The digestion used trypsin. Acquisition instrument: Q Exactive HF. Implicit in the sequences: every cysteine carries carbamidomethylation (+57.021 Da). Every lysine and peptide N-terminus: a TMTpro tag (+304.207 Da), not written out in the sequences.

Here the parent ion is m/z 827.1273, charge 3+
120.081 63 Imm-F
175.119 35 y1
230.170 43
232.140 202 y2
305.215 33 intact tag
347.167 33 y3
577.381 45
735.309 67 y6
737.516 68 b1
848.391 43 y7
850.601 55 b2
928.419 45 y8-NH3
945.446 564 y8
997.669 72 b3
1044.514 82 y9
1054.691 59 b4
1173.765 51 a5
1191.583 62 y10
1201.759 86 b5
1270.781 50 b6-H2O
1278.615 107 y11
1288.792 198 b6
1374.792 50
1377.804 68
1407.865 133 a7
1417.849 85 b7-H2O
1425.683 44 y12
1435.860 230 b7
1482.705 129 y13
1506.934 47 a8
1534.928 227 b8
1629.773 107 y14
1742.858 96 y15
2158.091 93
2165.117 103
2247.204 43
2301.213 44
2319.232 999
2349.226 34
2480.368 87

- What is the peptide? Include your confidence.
  KLFGFSFVPLMQEDGR
Match probability: 0.99

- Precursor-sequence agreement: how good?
  The theoretical m/z is 827.1270, which gives an error of +0.4 ppm.